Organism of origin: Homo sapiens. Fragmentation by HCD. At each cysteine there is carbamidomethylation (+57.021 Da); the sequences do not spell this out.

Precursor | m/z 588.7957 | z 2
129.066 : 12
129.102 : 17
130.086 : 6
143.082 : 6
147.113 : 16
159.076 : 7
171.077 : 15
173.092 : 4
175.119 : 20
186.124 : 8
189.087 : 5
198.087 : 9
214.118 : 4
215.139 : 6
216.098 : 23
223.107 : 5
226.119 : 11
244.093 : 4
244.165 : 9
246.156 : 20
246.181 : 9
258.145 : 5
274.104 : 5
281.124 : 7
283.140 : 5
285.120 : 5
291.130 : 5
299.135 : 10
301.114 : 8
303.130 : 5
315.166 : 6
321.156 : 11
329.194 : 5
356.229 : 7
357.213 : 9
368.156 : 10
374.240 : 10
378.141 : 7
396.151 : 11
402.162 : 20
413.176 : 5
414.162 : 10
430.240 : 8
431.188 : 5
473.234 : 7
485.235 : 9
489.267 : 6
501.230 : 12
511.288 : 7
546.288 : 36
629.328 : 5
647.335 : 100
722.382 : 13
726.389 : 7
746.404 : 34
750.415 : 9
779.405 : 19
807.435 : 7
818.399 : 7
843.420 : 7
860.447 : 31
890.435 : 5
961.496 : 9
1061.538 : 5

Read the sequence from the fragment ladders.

Precursor m/z 588.7957, charge 2+, neutral mass 1175.577 Da.

y series read C-terminus first; origin at water plus a proton (19.018):
y1 147.113: +128.095 = K
y2 246.181: +99.068 = V
y3 374.240: +128.059 = Q
y4 489.267: +115.027 = D
y5 546.288: +57.021 = G
y6 647.335: +101.047 = T
y7 746.404: +99.069 = V
y8 860.447: +114.043 = N
y9 961.496: +101.049 = T
From: last y ion; to: whole peptide (MH+); difference: 215.09 = tentatively N + T, or Q + S, order unknown

From the N-terminus, the b series, with one proton (1.007) as its origin:
b(n) 129.066: +128.059 = tentatively Q, or A + G, order unknown
b(n) 216.098: +87.032 = S
b(n) 431.188: +215.090 = tentatively N + T, or Q + S, order unknown

These steps get as far as [128.059 Da]STNVTGDQVK, leaving the gaps open.

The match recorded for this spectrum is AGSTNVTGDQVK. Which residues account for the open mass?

128.059 Da is AG, whose residues add up to 128.059.
The whole peptide comes to 1175.578 Da, against 1175.577 measured.

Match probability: 99%
Ion assignments:
  647.335 y6
  546.288 y5
  746.404 y7
  860.447 y8
  216.098 b3
  402.162 internal TGDQ
  129.102 y1-H2O
  147.113 y1
  171.077 internal ST-H2O
  129.066 b2
  414.162 b5-NH3
  374.240 y3
  299.135 b4-H2O
  198.087 b3-H2O
  246.181 y2
  357.213 y3-NH3
  961.496 y9
  301.114 internal GDQ
  186.124 internal NV-CO
  356.229 y3-H2O
  159.076 internal TG
  843.420 y8-NH3
  315.166 y6-H2O^2
  130.086 y1-NH3
  489.267 y4
  189.087 internal ST
  274.104 internal TGD
  413.176 b5-H2O
  431.188 b5
  629.328 y6-H2O
  285.120 internal STN-H2O
  258.145 internal VTG
  303.130 internal STN
  214.118 internal NV
  244.093 internal DQ